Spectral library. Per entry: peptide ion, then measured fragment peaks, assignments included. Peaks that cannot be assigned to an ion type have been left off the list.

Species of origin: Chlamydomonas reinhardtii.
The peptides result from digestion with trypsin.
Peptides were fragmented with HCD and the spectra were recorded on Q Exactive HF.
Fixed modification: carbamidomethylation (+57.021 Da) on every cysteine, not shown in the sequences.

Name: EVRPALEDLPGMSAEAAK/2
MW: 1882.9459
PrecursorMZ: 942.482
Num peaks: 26
130.0862 29 y1-NH3
141.1020 6 int. PA-CO
147.1128 35 y1
155.0812 17 int. PG
159.0756 7 int. SA
169.0972 8 int. PA
173.0917 9 int. AE-CO
200.1396 9 y2-H2O
201.0867 13 int. AE
201.1231 16 a2
218.1494 42 y2
229.1188 6 b2
286.1207 7 int. PGM
288.1185 9 int. SAE
289.1862 30 y3
373.1552 12 int. PGMS
385.2200 18 b3
418.2317 10 y4
861.4120 13 y9
910.4606 100 b8
1005.5369 11 b9-H2O
1023.5411 55 b9
1177.6215 18 b11
1567.7854 11 a15
1568.7849 13 a15 13C
1595.7811 12 b15
Estimated confidence: almost certain, 99%